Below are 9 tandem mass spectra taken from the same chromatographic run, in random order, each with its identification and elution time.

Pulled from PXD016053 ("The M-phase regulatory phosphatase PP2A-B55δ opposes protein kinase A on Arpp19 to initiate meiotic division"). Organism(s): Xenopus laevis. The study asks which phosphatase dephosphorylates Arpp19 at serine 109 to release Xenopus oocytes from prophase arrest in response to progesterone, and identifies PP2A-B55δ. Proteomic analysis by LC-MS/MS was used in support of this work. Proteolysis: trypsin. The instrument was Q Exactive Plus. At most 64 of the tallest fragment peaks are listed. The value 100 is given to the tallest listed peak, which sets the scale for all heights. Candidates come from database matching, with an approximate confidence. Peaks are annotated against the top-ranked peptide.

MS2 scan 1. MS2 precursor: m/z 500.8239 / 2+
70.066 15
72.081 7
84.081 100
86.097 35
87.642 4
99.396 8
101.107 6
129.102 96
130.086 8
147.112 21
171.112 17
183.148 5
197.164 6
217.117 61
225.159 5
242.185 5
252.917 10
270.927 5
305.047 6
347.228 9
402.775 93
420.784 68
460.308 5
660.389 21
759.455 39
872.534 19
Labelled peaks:
147.112,y1 +K
347.228,y3 +SL
460.308,y4 +I
660.389,y6 +AE
759.455,y7 +V
872.534,y8 +L
242.185,b2 +KL
129.102,y1-H2O
130.086,y1-NH3
225.159,b2-NH3
101.107,a1
72.081,immonium V
84.081,immonium K-NH3
86.097,immonium L/I
Putative peptide: KLVAEISLK 0.99
Elution time: 26.7 minutes

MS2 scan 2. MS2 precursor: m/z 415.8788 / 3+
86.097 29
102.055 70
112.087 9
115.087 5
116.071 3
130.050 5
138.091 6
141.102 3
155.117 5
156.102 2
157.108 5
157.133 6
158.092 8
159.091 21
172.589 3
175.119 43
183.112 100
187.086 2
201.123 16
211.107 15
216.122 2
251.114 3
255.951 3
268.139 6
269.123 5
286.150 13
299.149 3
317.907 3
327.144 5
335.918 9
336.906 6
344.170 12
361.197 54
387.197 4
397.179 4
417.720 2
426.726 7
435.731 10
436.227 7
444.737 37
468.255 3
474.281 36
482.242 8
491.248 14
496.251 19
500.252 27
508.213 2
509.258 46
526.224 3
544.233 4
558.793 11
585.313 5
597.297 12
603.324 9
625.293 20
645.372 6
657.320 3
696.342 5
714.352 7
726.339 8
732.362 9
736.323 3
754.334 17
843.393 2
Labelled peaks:
175.119,y1 +R
361.197,y2 +W
474.281,y3 +L
603.324,y4 +E
732.362,y5 +E
444.737,y6 2+ +R
509.258,y7 2+ +E
558.793,y8 2+ +V
157.108,y1-H2O
158.092,y1-NH3
344.170,y2-NH3
172.589,y2-NH3 2+
585.313,y4-H2O
714.352,y5-H2O
435.731,y6-H2O 2+
436.227,y6-NH3 2+
500.252,y7-H2O 2+
211.107,b2-H2O
496.251,b4-H2O
625.293,b5-H2O
754.334,b6-H2O
102.055,a1
201.123,a2
268.139,int(ER-H2O)
286.150,int(ER)
544.233,int(EREE)
86.097,immonium L/I
112.087,immonium R-NH3
159.091,immonium W
Putative peptide: EVEREELWR 0.99
Elution time: 24.9 minutes

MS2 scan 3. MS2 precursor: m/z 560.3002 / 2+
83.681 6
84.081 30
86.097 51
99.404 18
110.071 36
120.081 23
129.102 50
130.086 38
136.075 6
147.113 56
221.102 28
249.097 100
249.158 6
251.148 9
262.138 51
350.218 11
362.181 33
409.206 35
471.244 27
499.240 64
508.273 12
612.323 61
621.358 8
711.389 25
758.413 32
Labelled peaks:
147.113,y1 +K
262.138,y2 +D
409.206,y3 +F
508.273,y4 +V
621.358,y5 +L
758.413,y6 +H
249.097,b2 +(pyro)-QH
362.181,b3 +L
499.240,b4 +H
612.323,b5 +L
711.389,b6 +V
129.102,y1-H2O
130.086,y1-NH3
221.102,a2
471.244,a4
251.148,int(HL)
350.218,int(HLV)
84.081,immonium K-NH3
86.097,immonium L/I
110.071,immonium H
120.081,immonium F
Putative peptide: (pyro)-QHLHLVFDK 0.99
Elution time: 34.2 minutes

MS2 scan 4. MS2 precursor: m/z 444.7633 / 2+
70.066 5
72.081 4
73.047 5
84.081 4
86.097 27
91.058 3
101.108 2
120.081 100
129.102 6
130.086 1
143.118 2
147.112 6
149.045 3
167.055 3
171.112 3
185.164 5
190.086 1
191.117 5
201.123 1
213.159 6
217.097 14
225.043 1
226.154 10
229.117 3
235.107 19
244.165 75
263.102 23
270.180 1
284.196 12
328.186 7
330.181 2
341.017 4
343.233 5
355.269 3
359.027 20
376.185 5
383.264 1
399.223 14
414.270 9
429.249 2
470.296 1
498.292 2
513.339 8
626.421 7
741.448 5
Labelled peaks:
147.112,y1 +K
244.165,y2 +P
343.233,y3 +V
414.270,y4 +A
513.339,y5 +V
626.421,y6 +L
741.448,y7 +D
263.102,b2 +FD
376.185,b3 +L
129.102,y1-H2O
130.086,y1-NH3
226.154,y2-H2O
235.107,a2
143.118,int(VA-CO)
171.112,int(VA)
185.164,int(LV-CO)
201.123,int(DL-CO)
213.159,int(LV)
229.117,int(DL)
270.180,int(VAV)
284.196,int(LVA)
328.186,int(DLV)
383.264,int(LVAV)
399.223,int(DLVA)
70.066,immonium P
72.081,immonium V
84.081,immonium K-NH3
86.097,immonium L/I
101.108,immonium K
120.081,immonium F
Putative peptide: FDLVAVPK 0.99
Elution time: 42.7 minutes

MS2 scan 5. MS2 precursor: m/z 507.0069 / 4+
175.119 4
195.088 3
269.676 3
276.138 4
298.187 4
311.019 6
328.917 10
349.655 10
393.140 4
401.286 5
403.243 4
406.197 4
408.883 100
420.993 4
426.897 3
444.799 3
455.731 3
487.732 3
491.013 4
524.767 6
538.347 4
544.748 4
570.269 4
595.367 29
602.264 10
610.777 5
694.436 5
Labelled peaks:
175.119,y1 +R
401.286,y3 +LL
538.347,y4 +H
269.676,y4 2+
595.367,y5 +G
298.187,y5 2+
694.436,y6 +V
276.138,b4 2+
349.655,b5 2+ +M(ox)
406.197,b6 2+ +I
487.732,b7 2+ +Y
544.748,b8 2+ +N
602.264,b9 2+ +D
393.140,int(YND)
Putative peptide: HREQM(ox)IYNDQVGHLLR 0.99
Elution time: 25.8 minutes

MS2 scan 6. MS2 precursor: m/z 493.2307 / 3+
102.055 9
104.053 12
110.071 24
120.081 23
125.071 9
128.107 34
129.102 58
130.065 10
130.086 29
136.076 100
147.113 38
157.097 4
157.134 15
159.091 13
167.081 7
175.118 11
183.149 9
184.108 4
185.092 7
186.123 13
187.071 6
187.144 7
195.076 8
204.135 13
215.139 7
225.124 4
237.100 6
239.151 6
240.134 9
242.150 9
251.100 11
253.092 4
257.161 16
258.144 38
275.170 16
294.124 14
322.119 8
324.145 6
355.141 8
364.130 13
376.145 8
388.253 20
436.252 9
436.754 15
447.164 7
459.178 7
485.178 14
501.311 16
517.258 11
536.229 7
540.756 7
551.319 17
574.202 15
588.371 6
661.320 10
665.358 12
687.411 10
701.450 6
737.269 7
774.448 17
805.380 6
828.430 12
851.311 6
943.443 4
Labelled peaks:
147.113,y1 +K
275.170,y2 +Q
388.253,y3 +L
551.319,y4 +Y
665.358,y5 +N
828.430,y6 +Y
943.443,y7 +D
540.756,y8 2+ +H
129.102,y1-H2O
130.086,y1-NH3
257.161,y2-H2O
258.144,y2-NH3
195.076,b2-NH3
184.108,a2
110.071,immonium H
136.076,immonium Y
159.091,immonium W
Putative peptide: NPWHDYNYLQK 0.90
Elution time: 42.2 minutes

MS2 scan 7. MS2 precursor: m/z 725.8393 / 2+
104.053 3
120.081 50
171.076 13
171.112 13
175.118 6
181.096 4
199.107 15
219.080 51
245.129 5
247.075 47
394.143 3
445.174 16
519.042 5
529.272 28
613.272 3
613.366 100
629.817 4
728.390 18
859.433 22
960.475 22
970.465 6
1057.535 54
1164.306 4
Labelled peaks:
175.118,y1 +R
613.366,y5
728.390,y6 +D
859.433,y7 +M
960.475,y8 +T
1057.535,y9 +P
529.272,y9 2+
247.075,b2 +DM
394.143,b3 +F
219.080,a2
171.112,int(PT-CO)
181.096,int(PT-H2O)
199.107,int(PT)
245.129,int(FP)
445.174,int(PTMD)
104.053,immonium M
120.081,immonium F
Putative peptide: DMFPTMDPEVIR 0.99
Elution time: 59.3 minutes

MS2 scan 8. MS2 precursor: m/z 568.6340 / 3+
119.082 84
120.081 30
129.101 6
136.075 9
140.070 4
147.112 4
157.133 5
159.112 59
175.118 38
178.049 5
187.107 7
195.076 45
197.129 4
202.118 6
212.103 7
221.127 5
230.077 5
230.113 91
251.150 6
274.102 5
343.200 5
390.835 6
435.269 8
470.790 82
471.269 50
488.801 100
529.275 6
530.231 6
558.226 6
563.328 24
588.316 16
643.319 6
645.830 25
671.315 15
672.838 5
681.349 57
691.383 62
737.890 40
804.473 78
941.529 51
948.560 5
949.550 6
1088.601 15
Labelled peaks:
175.118,y1 +R
435.269,y3 +FL
563.328,y4 +Q
691.383,y5 +Q
804.473,y6 +L
941.529,y7 +H
471.269,y7 2+
1088.601,y8 +F
588.316,y9 2+ +S
645.830,y10 2+ +D
681.349,y11 2+ +A
737.890,y12 2+ +L
230.113,b2 +TQ
343.200,b3 +L
672.838,y11-NH3 2+
212.103,b2-H2O
202.118,a2
251.150,int(HL)
274.102,int(ADS)
120.081,immonium F
Putative peptide: TQLADSFHLQQFLR 0.99
Elution time: 58.1 minutes

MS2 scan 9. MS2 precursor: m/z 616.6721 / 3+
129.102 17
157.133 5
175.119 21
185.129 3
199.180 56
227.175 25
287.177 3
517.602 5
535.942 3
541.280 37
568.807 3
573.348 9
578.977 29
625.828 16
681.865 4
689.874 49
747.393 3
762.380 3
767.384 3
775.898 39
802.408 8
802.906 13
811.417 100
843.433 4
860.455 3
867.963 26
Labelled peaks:
175.119,y1 +R
573.348,y4 +ELR
287.177,y4 2+
860.455,y7 +TAD
568.807,y9 2+ +YI
625.828,y10 2+ +N
689.874,y11 2+ +K
747.393,y12 2+ +D
775.898,y13 2+ +G
517.602,y13 3+
811.417,y14 2+ +A
541.280,y14 3+
867.963,y15 2+ +L
578.977,y15 3+
227.175,b2 +IL
843.433,y7-NH3
767.384,y13-NH3 2+
802.408,y14-H2O 2+
802.906,y14-NH3 2+
199.180,a2
157.133,int(LA-CO)
185.129,int(LA)
Putative peptide: ILAGDKNYITADELRR 0.99
Elution time: 39.8 minutes